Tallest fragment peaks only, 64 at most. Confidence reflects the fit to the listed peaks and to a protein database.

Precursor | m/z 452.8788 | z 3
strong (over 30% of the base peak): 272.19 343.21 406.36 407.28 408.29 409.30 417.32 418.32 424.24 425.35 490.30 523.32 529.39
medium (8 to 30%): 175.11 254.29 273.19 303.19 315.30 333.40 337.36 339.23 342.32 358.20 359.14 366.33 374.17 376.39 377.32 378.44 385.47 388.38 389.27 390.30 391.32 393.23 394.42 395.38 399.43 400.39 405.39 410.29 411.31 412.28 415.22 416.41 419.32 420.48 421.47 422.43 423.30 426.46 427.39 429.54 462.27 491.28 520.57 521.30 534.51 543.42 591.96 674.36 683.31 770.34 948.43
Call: RGEFPSC(+57.02)NHPR
Confidence: 0.99
Chemical formula: C56H85N21O17S | Explained intensity: 34% | Bonds covered: 8 of 10 | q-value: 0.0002 | From protein: Nodulin-like domain-containing protein (TCDM_07728, V5BIB8) | Protein positions: 157-167 | Observed mass: 1355.615 Da
Annotated peaks:
* 175.11 = y1
* 272.19 = y2
* 315.30 = a3
* 342.32 = y5^2
* 343.21 = b3
* 409.30 = y3
* 410.29 = y3 isotope
* 462.27 = a4
* 490.30 = b4
* 491.28 = b4 isotope
* 523.32 = y4
* 543.42 = b9^2
* 591.96 = b10^2 or y10-H2O^2
* 674.36 = b6
* 683.31 = y5
* 770.34 = y6
* 948.43 = b8

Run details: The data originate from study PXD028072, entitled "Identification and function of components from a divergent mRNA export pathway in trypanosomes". Taxon: Trypanosoma cruzi Dm28c. Sample details: strain: Dm28c; genotype: wild type. The protease used was trypsin. The experiment used LTQ Orbitrap XL ETD as its mass spectrometer. Fragment tolerance: 0.5 m/z.